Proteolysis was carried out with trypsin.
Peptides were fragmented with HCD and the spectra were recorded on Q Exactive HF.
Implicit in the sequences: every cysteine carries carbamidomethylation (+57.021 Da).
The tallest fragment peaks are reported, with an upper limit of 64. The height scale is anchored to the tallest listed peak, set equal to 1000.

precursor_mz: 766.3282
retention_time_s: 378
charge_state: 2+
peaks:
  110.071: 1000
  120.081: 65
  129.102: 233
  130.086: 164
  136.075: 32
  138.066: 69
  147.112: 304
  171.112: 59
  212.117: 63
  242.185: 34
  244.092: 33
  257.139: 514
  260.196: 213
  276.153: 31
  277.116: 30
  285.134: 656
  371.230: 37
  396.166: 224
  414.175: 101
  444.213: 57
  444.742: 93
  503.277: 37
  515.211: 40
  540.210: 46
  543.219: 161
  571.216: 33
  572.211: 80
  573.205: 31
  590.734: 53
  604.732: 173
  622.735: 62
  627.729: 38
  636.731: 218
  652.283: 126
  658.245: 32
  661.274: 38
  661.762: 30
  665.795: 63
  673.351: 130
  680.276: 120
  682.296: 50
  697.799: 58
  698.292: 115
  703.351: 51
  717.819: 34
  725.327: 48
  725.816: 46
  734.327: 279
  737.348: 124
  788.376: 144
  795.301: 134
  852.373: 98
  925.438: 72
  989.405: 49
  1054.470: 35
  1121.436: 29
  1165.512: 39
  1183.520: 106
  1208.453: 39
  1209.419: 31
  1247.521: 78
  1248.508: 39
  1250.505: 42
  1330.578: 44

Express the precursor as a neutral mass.
The m/z less the proton mass (1.00728), all multiplied by 2, is 1530.642 Da.

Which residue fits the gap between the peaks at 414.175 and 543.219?
The gap comes to 129.044. The residue that fits is glutamate (E), residue mass 129.043.

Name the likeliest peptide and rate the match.
1. HFEEHN(deam)SM(ox)NELK: 99%

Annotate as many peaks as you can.
147.112 is y1 +K | 260.196 is y2 +L | 503.277 is y4 +NE | 737.348 is y6 +SM(ox) | 852.373 is y7 +N(deam) | 1247.521 is y10 +EEH | 697.799 is y11(2+) +F | 285.134 is b2 +HF | 414.175 is b3 +E | 543.219 is b4 +E | 680.276 is b5 +H | 795.301 is b6 +N(deam) | 572.211 is b9(2+) +SM(ox)N | 636.731 is b10(2+) +E | 129.102 is y1-H2O | 130.086 is y1-NH3 | 242.185 is y2-H2O | 371.230 is y3-H2O | 673.351 is y6-CH4SO | 788.376 is y7-CH4SO | 925.438 is y8-CH4SO | 1054.470 is y9-CH4SO | 1183.520 is y10-CH4SO | 1330.578 is y11-CH4SO | 665.795 is y11-CH4SO(2+) | 396.166 is b3-H2O | 1208.453 is b10-CH4SO | 627.729 is b10-H2O(2+) | 257.139 is a2 | 652.283 is a5 | 734.327 is parent-CH4SO(2+) | 244.092 is internal-NE | 277.116 is internal-FE | 110.071 is H immonium | 120.081 is F immonium

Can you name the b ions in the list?
b2, b3, b4, b5, b6, b9 and b10.